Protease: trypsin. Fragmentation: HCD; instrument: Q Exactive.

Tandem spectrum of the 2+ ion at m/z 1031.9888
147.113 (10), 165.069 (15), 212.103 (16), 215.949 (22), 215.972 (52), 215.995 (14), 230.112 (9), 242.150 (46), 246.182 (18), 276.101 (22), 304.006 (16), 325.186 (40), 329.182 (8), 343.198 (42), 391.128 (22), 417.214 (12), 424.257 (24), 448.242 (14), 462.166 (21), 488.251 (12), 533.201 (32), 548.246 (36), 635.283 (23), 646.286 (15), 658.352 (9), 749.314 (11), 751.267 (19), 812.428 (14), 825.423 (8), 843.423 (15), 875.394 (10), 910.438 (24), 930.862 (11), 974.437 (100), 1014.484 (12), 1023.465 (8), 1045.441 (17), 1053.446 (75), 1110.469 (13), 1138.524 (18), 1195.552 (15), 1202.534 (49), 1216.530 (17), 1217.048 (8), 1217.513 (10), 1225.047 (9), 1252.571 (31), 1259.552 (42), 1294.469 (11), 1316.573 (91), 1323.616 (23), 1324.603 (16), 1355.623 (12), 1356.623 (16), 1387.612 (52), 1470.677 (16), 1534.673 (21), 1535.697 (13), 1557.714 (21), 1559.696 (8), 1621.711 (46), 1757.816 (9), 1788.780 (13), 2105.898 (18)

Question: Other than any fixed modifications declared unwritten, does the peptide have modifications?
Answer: Yes. What should be reported: oxidation on M17.

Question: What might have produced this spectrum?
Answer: IQTVSFAGGPMPQNSPM(+15.99)ER
Confidence: 0.99

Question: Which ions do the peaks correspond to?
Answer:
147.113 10 ?
165.069 15 ?
212.103 16 int(GGP)
215.949 22 ?
215.972 52 ?
215.995 14 ?
230.112 9 int(QT)
242.150 46 b2
246.182 18 ?
276.101 22 ?
304.006 16 ?
325.186 40 b3-H2O
329.182 8 int(QTV)
343.198 42 b3
391.128 22 ?
417.214 12 ?
424.257 24 b4-H2O
448.242 14 ?
462.166 21 ?
488.251 12 ?
533.201 32 ?
548.246 36 y4
635.283 23 y5
646.286 15 ?
658.352 9 b6-H2O
749.314 11 ?
751.267 19 ?
812.428 14 ?
825.423 8 ?
843.423 15 ?
875.394 10 ?
910.438 24 y8-CH4SO
930.862 11 ?
974.437 100 y8
1014.484 12 ?
1023.465 8 ?
1045.441 17 ?
1053.446 75 ?
1110.469 13 ?
1138.524 18 ?
1195.552 15 y11-CH4SO
1202.534 49 y10
1216.530 17 ?
1217.048 8 ?
1217.513 10 ?
1225.047 9 ?
1252.571 31 y12-CH4SO
1259.552 42 y11
1294.469 11 ?
1316.573 91 y12
1323.616 23 y13-CH4SO
1324.603 16 ?
1355.623 12 ?
1356.623 16 ?
1387.612 52 y13
1470.677 16 y14-CH4SO
1534.673 21 y14
1535.697 13 ?
1557.714 21 y15-CH4SO
1559.696 8 ?
1621.711 46 y15
1757.816 9 ?
1788.780 13 ?
2105.898 18 ?

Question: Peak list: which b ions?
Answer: b2 and b3.

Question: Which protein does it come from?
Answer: Primary amine oxidase, liver isozyme (Q29437), residues 604 to 622 (other genes whose proteins hold it: 1).

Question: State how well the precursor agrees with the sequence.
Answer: The theoretical m/z is 1031.9879, which gives an error of +0.9 ppm.